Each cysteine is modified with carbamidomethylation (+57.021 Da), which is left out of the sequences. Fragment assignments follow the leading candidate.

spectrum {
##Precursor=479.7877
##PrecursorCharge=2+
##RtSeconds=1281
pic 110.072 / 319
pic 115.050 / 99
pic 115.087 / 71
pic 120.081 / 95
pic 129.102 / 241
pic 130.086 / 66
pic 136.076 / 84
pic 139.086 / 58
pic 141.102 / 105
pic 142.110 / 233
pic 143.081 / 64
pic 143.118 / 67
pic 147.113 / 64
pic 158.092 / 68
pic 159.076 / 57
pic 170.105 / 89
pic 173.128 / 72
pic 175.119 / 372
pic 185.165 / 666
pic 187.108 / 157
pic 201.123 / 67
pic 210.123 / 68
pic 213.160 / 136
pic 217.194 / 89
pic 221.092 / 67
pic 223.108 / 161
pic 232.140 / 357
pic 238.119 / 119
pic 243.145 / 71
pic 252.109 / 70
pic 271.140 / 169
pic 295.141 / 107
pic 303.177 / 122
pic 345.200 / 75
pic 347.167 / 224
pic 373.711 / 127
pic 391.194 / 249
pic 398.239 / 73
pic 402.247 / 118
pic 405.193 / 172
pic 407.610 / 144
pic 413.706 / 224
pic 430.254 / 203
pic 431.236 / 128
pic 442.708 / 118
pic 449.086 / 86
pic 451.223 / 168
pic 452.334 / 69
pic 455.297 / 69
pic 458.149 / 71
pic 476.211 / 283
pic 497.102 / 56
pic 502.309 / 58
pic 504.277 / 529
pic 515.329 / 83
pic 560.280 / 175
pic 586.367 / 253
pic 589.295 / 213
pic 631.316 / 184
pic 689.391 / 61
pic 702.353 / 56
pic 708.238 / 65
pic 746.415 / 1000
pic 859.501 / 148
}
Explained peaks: 175.119 -> y1 | 391.194 -> y3 | 504.277 -> y4 | 746.415 -> y5 | 373.711 -> y5^2 | 859.501 -> y6 | 430.254 -> y6^2 | 213.160 -> b2 | 455.297 -> b3 | 158.092 -> y1-NH3 | 185.165 -> a2
Ranking:
* VIK[GG]LSER, probability 0.99
PTMs: a diglycine remnant of ubiquitin on K3
Elemental formula: C41H75N13O13
Explained intensity: 35%
Backbone bonds with an ion: 5 of 6
Protein: NADH-dehydrogenase (Ubiquinone) (A0A0F7SJS9)
Residues: 90-96
Organism: Phaffia rhodozyma
Order not fixed by the main ion series: S5-E6

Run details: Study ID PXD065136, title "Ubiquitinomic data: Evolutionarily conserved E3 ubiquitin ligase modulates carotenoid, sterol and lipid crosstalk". The sample was taken from Phaffia rhodozyma. Experimental condition: strain: CBS 6938; genotype: wild type; material: cells; time: 12 h culture; extract: K-ε-GG ubiquitin remnant peptide enrichment. Proteins were digested with trypsin. Note that the data were acquired on Q Exactive HF-X with HCD fragmentation.